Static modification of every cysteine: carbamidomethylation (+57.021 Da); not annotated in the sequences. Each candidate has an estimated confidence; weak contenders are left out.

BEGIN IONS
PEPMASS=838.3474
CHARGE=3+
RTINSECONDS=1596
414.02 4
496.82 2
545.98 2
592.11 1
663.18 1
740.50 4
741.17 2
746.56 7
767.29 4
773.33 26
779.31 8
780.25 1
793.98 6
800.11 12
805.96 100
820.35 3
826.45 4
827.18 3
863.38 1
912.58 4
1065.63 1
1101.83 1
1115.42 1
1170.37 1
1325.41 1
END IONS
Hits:
  RGAS[Phospho]AS[Phospho]PQGRQS[Phospho]PS[Phospho]PSTRPIR	80%
Peak identities: y9-H3PO4++ 496.82, y9++ 545.98, y19+++ 767.29, y13++ 800.11, prec-H3PO4+++ 805.96, y7 826.45, y15++ 912.58, b12-H3PO4 1325.41

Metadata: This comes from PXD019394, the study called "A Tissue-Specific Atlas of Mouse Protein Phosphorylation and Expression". The analysed material came from Mus musculus. Sample details: run type: fraction series; material: testis; extract: phosphopeptides, SCX-IMAC enrichment; fraction: 1. Digested with trypsin. Spectra were recorded on LTQ Orbitrap using CID fragmentation. Fragment masses are of low resolution, good to about 0.5 m/z.